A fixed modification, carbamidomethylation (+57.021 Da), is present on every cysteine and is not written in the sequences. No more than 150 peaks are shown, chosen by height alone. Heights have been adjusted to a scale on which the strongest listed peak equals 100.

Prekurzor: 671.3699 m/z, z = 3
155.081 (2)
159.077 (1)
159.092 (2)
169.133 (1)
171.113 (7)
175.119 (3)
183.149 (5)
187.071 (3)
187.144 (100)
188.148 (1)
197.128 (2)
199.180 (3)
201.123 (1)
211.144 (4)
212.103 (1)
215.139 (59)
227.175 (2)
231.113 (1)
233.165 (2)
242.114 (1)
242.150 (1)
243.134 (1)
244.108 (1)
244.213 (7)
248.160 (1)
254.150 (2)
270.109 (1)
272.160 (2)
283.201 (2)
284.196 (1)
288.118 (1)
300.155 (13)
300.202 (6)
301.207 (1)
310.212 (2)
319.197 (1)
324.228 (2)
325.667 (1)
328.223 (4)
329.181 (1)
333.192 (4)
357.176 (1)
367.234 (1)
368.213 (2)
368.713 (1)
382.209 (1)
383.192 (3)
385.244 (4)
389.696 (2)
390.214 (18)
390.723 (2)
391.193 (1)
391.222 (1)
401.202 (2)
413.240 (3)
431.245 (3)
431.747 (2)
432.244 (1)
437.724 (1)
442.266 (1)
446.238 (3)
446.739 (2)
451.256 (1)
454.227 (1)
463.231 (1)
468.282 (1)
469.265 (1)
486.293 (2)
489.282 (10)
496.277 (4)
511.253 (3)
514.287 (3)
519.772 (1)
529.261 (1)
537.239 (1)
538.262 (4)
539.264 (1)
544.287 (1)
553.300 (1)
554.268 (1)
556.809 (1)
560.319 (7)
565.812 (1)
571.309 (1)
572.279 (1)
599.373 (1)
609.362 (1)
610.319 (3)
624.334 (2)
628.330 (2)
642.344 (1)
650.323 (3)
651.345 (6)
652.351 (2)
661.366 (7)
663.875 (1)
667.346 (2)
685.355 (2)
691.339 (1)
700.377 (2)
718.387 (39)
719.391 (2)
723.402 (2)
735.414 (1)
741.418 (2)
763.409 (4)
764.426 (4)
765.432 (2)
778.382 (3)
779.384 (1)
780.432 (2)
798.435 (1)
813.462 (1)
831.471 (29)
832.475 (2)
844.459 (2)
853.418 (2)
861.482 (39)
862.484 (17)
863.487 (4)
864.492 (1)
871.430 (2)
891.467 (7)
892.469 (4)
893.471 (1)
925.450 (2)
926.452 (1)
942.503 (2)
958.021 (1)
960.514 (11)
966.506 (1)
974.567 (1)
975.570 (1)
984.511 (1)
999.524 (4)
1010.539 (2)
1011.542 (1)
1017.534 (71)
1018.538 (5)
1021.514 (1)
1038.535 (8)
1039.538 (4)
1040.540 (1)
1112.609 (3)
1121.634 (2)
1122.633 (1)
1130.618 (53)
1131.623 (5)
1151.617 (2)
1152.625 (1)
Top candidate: LPTHSNIQFIPLLFSER
Est. probability: 99%
PTMs: none; Elemental formula: C94H146N24O25; Mass error: -0.6 ppm; Intensity explained: 21%; Backbone bonds with an ion: 11 of 16; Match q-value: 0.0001; Organism: Entamoeba histolytica; Measured neutral mass: 2011.088 Da; Order taken from the database: L1-P2, T3-N6, S15-E16
Marked peaks:
  861.48 y7
  862.48 y7 isotope
  1038.54 b9
  891.47 b8
  651.35 y5
  183.15 a2
  211.14 b2
  764.43 y6
  1039.54 b9 isotope
  863.49 y7 2nd isotope
  763.41 b7
  538.26 y4
  892.47 b8 isotope
  175.12 y1
  650.32 b6
  431.25 y7(2+)
  446.24 b8(2+)
  652.35 y5 isotope
  446.74 b8(2+) isotope
  1151.62 b10
  1010.54 a9
  1121.63 y9
  765.43 y6 isotope
  844.46 y7-17
  431.75 y7(2+) isotope
  974.57 y8
  1122.63 y9 isotope
  1040.54 b9 2nd isotope
  1152.63 b10 isotope
  1021.51 b9-17
  432.24 y7(2+) 2nd isotope
  519.77 b9(2+)
  382.21 b7(2+)
  437.72 b8-17(2+)
  735.41 a7
  325.67 b6(2+)
  284.20 a3
  975.57 y8 isotope
  391.19 y3
  893.47 b8 2nd isotope
  539.26 y4 isotope
  864.49 y7 3rd isotope
  1011.54 a9 isotope

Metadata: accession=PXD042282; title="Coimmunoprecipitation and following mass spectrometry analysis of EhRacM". Species of origin: Entamoeba histolytica HM-1:IMSS. Digestion protease: trypsin. The measurements were made on Orbitrap Fusion Lumos.